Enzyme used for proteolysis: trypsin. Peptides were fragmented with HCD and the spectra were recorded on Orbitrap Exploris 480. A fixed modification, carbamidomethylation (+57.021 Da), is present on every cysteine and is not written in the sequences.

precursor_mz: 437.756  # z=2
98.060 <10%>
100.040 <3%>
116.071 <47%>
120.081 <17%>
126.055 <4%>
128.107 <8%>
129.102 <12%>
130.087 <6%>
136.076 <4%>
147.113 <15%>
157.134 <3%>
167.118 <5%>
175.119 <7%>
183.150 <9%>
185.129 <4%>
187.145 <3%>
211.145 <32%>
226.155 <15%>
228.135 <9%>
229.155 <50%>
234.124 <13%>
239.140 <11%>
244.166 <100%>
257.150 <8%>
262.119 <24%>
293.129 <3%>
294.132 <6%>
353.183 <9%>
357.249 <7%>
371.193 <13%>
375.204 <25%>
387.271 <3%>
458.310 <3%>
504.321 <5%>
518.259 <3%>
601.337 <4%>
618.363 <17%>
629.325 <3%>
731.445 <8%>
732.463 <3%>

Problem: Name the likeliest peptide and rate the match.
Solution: (ac)-TLNFIPK (90%)

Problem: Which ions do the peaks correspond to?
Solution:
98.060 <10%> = none
100.040 <3%> = none
116.071 <47%> = a1
120.081 <17%> = Imm-F
126.055 <4%> = none
128.107 <8%> = none
129.102 <12%> = y1-H2O
130.087 <6%> = y1-NH3
136.076 <4%> = none
147.113 <15%> = y1
157.134 <3%> = none
167.118 <5%> = none
175.119 <7%> = none
183.150 <9%> = internal IP-CO
185.129 <4%> = none
187.145 <3%> = none
211.145 <32%> = internal IP
226.155 <15%> = y2-H2O
228.135 <9%> = internal LN
229.155 <50%> = a2
234.124 <13%> = internal NF-CO
239.140 <11%> = b2-H2O
244.166 <100%> = y2
257.150 <8%> = b2
262.119 <24%> = internal NF
293.129 <3%> = none
294.132 <6%> = none
353.183 <9%> = b3-H2O
357.249 <7%> = y3
371.193 <13%> = b3
375.204 <25%> = internal LNF
387.271 <3%> = none
458.310 <3%> = none
504.321 <5%> = y4
518.259 <3%> = b4
601.337 <4%> = y5-NH3
618.363 <17%> = y5
629.325 <3%> = none
731.445 <8%> = y6
732.463 <3%> = none

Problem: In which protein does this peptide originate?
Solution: Glutamine synthetase (A0A8R1WJA3), residues 72 to 78; the same sequence is also encoded elsewhere (other genes: 3).